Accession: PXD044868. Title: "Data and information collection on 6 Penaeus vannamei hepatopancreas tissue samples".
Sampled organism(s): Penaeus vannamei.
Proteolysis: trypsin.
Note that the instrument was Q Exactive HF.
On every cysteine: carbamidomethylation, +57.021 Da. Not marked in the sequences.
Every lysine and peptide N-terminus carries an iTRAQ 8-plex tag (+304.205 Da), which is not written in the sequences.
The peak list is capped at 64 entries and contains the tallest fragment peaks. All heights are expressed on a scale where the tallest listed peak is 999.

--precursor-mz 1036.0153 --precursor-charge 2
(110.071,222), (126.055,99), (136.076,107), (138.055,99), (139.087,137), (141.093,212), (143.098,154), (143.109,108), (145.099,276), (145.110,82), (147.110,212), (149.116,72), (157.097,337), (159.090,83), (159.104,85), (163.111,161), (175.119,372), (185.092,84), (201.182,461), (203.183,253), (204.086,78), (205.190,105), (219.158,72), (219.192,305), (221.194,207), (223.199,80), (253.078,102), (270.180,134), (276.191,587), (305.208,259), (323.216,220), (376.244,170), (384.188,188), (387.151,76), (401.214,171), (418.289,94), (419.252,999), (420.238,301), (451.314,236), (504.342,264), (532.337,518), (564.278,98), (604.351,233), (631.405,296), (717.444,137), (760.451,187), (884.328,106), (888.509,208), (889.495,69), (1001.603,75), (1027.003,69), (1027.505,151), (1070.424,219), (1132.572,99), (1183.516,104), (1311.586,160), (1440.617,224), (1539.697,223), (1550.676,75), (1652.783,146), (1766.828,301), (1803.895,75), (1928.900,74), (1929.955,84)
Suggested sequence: NIVEQISVCCYPER
ID confidence: very strong, 99%
Also possible: -
PTMs: only the fixed ones | Precursor mass error: -1.0 ppm | Explained intensity: 40% | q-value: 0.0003 | Taxon: Penaeus vannamei | Neutral mass: 2070.016 Da | Residues whose order the peaks leave open: S7-V8, P12-E13
Matched peaks:
ion	m/z
imm(Y)	136.076
y1+	175.119
y3-NH3+	384.188
y3+	401.214
b1+	419.252
a2+	504.342
b2+	532.337
y4+	564.278
b3+	631.405
b4+	760.451
y6+	884.328
b5+	888.509
b6+	1001.603
precursor-H2O++	1027.003
precursor-NH3++	1027.505
y8+	1070.424
y9+	1183.516
y10+	1311.586
y11+	1440.617
y12+	1539.697
y13+	1652.783